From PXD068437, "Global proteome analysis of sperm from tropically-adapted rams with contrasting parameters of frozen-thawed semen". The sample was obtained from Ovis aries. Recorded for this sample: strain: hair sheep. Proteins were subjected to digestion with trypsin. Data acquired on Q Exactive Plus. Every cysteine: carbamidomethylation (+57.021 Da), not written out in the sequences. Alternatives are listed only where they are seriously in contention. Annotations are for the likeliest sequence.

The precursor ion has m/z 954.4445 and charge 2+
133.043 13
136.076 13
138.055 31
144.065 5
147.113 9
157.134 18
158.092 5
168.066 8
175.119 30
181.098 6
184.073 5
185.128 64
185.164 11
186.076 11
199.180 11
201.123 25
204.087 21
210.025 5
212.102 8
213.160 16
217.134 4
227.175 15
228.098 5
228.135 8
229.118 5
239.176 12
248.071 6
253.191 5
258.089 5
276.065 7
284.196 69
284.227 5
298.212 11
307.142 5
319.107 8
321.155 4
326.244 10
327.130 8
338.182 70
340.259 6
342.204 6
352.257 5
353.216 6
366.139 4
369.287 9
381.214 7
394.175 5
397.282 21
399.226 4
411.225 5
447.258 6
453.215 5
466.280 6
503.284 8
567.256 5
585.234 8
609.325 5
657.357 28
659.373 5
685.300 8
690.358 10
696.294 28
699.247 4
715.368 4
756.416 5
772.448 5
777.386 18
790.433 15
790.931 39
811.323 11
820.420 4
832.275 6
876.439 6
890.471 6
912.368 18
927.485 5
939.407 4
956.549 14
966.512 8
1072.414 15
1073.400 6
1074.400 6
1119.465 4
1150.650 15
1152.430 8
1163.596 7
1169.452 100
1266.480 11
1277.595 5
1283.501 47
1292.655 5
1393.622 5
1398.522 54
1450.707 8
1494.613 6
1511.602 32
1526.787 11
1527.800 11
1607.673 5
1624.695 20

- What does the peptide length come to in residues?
  Number of residues: 16.

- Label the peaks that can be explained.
  imm C(cam) at 133.04; imm Y at 136.08; a2 at 157.13; y1-NH3 at 158.09; y1 at 175.12; b2 at 185.13; int LV-CO at 185.16; int LL-CO at 199.18; int LD-CO at 201.12; int NP at 212.10; int LV at 213.16; int LL at 227.18; int LD at 229.12; int PC at 258.09; b3 at 284.20; y2-NH3 at 321.16; int LVL at 326.24; int DNP at 327.13; y2 at 338.18; int LLD at 342.20; a4 at 369.29; b4 at 397.28; y3 at 453.22; y4 at 567.26; y9^2+ at 585.23; y5 at 696.29; y6 at 811.32; y7 at 912.37; y8 at 1072.41; y9-NH3 at 1152.43; y9 at 1169.45; y10-NH3 at 1266.48; y10 at 1283.50; y11 at 1398.52; y12 at 1511.60; y13-NH3 at 1607.67; y13 at 1624.70

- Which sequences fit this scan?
  ALVLLDNPCTDENDYR
Match confidence: 99%

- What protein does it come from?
  Leucine-rich repeat-containing protein 23 (JEQ12_015014, A0A6P3E3H7), residues 273 to 288.